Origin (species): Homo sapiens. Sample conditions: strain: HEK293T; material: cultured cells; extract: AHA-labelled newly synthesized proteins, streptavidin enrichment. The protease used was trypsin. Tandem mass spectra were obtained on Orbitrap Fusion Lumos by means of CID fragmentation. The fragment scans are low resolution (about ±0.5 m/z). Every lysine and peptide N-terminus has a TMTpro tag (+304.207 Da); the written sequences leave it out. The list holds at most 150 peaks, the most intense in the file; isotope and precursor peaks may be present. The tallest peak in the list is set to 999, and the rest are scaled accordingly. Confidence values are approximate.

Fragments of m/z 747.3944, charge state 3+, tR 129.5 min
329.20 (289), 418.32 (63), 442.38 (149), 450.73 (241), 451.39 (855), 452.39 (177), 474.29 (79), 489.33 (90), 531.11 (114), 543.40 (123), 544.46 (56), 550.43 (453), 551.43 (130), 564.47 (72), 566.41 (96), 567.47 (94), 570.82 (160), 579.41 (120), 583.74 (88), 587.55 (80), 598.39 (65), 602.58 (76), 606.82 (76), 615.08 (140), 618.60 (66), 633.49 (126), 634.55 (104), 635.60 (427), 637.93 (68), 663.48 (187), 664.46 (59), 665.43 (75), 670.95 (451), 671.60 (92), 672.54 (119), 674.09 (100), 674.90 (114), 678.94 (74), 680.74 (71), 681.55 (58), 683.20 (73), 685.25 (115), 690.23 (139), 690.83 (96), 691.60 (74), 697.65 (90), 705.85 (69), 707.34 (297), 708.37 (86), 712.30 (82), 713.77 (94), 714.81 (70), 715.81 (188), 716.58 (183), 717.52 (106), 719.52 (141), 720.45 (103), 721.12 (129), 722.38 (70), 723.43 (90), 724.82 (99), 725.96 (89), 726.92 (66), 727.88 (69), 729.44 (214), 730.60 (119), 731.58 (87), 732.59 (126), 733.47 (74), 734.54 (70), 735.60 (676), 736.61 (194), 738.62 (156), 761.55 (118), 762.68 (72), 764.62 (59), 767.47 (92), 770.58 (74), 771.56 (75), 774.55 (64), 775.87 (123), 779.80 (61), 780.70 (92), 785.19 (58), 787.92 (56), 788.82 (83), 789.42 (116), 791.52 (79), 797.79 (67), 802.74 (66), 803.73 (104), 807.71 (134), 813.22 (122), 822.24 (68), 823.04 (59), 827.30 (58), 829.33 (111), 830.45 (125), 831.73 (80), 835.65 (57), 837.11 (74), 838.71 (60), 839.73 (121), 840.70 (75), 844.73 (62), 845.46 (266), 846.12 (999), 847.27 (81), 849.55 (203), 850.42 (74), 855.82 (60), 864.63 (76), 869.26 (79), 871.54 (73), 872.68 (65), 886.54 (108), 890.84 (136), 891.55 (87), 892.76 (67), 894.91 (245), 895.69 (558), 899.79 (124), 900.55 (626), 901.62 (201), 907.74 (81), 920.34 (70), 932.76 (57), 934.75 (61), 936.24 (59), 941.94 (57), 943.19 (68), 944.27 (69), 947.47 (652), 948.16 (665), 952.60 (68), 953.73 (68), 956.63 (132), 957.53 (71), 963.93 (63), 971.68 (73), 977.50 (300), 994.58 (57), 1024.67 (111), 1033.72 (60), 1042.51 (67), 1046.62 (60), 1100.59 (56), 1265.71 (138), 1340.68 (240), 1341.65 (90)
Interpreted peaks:
- y3, 329.20
- y4, 442.38
- y5, 543.40
- y8, 900.55
- y8^2, 450.73
- y9, 971.68
- y10, 1100.59
- y12^2, 705.85
- y15^2, 894.91
- b4, 830.45
- b5, 977.50
- b7^2, 635.60
- b8, 1340.68
- b8^2, 670.95
- b9^2, 719.52
- b10^2, 775.87
- b11^2, 849.55
- b13^2, 956.63
- b13-18^2, 947.47
- b15-18^2, 1024.67
- y5+i, 544.46
- y8+i, 901.62
- b8+i, 1341.65
Suggested sequence: FSQYFYEAPIFTIPGR
Conf.: near certain, 99%
Modified residues: only the fixed ones | Explained intensity: 25% | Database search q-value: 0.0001 | Organism: Homo sapiens | Neutral mass: 2239.161 Da